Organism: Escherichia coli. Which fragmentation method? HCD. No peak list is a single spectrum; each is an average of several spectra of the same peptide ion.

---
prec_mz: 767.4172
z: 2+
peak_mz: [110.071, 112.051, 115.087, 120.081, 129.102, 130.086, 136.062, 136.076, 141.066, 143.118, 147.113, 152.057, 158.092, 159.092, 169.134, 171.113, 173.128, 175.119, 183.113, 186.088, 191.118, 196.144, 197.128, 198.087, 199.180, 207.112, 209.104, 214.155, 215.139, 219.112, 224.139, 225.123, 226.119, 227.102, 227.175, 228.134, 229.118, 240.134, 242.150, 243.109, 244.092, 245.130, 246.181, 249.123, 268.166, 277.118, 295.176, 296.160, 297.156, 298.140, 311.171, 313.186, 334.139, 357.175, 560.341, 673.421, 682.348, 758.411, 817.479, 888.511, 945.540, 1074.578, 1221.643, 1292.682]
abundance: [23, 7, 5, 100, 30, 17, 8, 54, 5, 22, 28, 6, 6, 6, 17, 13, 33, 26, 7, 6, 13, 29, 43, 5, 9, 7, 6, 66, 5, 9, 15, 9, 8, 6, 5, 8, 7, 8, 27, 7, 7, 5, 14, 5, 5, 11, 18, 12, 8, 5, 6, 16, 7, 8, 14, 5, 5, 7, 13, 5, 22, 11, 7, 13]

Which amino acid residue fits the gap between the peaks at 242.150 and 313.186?
A residue mass of 71.037, that of alanine (A), matches the observed gap of 71.036.

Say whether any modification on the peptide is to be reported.
The answer is no.

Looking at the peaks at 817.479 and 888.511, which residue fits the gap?
Peak-to-peak difference 71.032; matches alanine (A), residue mass 71.037.

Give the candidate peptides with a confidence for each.
- QIAFEGAGSLGGTVVK 99%

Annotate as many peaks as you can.
120.081 is immonium F, 214.155 is a2+, 129.102 is y1-H2O+, 147.113 is y1+, 242.150 is b2+, 945.540 is y11+, 143.118 is internal LG-CO, 295.176 is b3-H2O+, 130.086 is y1-NH3+, 313.186 is b3+, 224.139 is b2-H2O+, 560.341 is y6+, 246.181 is y2+, 171.113 is internal LG, 817.479 is y9+, 1292.682 is y14+, 191.118 is internal AF-CO, 296.160 is b3-NH3+, 1074.578 is y12+, 277.118 is internal FE, 225.123 is b2-NH3+, 219.112 is internal AF, 228.134 is internal LGG, 334.139 is internal FEG, 1221.643 is y13+, 758.411 is precursor-H2O++, 186.088 is internal GAG, 673.421 is y7+, 249.123 is internal FE-CO, 888.511 is y10+

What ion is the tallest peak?
The peak at m/z 120.081 is assigned to immonium F, which represents the immonium ion of phenylalanine.

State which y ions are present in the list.
y1, y2, y6, y7, y9, y10, y11, y12, y13 and y14.

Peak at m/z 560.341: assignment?
At m/z 560.341: y6+, corresponding to the last 6 residues (GGTVVK), charge 1+.